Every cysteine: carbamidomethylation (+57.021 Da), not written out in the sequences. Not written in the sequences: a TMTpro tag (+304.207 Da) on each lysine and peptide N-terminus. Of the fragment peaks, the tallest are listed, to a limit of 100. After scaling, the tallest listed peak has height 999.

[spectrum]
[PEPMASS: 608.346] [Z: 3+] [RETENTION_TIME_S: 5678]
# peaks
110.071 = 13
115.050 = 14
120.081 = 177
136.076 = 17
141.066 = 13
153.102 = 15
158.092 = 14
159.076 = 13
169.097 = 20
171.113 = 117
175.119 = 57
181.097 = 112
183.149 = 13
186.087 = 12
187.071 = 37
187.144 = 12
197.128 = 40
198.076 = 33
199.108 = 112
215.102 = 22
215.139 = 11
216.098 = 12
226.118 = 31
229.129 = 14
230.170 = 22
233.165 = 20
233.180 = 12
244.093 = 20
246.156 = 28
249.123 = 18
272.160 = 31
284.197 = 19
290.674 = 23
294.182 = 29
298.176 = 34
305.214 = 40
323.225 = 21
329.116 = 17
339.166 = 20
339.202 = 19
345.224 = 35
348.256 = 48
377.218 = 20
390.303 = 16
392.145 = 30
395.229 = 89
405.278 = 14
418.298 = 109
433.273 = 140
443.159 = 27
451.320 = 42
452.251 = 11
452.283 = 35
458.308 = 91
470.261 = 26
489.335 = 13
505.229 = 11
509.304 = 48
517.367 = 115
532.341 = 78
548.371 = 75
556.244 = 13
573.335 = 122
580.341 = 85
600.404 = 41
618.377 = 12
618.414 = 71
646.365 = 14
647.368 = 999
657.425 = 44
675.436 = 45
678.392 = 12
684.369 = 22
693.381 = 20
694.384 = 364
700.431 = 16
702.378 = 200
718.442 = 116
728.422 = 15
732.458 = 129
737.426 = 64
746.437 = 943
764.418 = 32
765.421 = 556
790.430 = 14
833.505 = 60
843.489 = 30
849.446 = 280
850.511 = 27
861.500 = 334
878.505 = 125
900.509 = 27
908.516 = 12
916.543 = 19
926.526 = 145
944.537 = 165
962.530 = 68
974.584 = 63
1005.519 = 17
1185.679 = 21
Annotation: 175.119 [y(1)] | 246.156 [y(2)] | 345.224 [y(3)] | 458.308 [y(4)] | 573.335 [y(5)] | 702.378 [y(6)] | 849.446 [y(7)] | 962.530 [y(8)] | 418.298 [b(1)] | 517.367 [b(2)] | 618.414 [b(3)] | 675.436 [b(4)] | 732.458 [b(5)] | 861.500 [b(6)] | 974.584 [b(7)] | 158.092 [y(1)-NH3] | 229.129 [y(2)-NH3] | 684.369 [y(6)-H2O] | 600.404 [b(3)-H2O] | 657.425 [b(4)-H2O] | 843.489 [b(6)-H2O] | 390.303 [a(1)] | 833.505 [a(6)] | 216.098 [internal TGG] | 244.093 [internal GGE] | 284.197 [internal IVA] | 392.145 [internal FED] | 505.229 [internal LFED] | 120.081 [Imm-F] | 305.214 [tag ion]
Candidate: LVTGGELFEDIVAR, probability 99%
PTMs: only the fixed ones | Matched intensity: 30% | Bonds covered: 13 of 13 | Observed mass: 1822.016 Da

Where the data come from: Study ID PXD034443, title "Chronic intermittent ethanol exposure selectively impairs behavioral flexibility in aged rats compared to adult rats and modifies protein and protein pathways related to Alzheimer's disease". Sample from Rattus norvegicus. Conditions of this sample: material: hippocampus; time: aged (70 weeks old at start); tmt mix: ethanol gavage and water gavage rats; fraction: 2. Proteins were cut into peptides with trypsin. Run on Q Exactive HF.